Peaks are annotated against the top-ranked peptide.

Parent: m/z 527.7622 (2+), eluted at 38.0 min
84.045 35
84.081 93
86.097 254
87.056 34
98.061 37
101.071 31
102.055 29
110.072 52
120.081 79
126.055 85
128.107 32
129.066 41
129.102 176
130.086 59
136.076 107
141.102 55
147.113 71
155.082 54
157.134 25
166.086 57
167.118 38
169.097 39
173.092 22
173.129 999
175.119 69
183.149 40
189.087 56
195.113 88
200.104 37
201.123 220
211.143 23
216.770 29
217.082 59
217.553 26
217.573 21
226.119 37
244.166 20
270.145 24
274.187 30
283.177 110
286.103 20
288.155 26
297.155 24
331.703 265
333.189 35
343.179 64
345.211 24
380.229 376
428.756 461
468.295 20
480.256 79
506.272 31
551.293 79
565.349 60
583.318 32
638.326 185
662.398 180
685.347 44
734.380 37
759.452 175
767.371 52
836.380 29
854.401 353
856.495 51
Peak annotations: 175.12 [y(1) +R], 333.19 [y(3) +SA], 480.26 [y(4) +F], 551.29 [y(5) +A], 638.33 [y(6) +S], 767.37 [y(7) +E], 854.40 [y(8) +S], 201.12 [b(2) +SI], 288.16 [b(3) +S], 270.15 [b(3)-18], 173.13 [a(2)], 189.09 [internal SE-28], 217.08 [internal SE], 84.05 [immonium E-18], 86.10 [immonium L/I], 102.06 [immonium E], 120.08 [immonium F]
Call: SISESAFSAR (secure)
Mods: none
Chemical formula: C44H71N13O17
Theoretical neutral mass: 1053.5091 Da
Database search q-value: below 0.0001
Likely co-fragmented peptide: GAAPPPPPVPR (2+), giving 129.07 [b(2)], 200.10 [b(3)], 297.16 [b(4)], 468.30 [y(4)], 565.35 [y(5)], 662.40 [y(6)], 759.45 [y(7)]

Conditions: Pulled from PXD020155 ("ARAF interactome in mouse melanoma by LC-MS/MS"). The sample is from Mus musculus. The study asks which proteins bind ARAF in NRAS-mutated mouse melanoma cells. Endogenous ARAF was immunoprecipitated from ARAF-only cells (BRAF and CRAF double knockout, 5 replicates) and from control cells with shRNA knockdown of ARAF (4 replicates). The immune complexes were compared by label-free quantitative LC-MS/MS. Sample details: strain: NRAS-mutated mouse melanoma cells; material: cultured melanoma cells; medium: HAM F-12 with 10% fetal bovine serum; extract: anti-ARAF immunoprecipitation, on-bead tryptic digest. Digested with trypsin. Acquired on Q Exactive HF-X with HCD.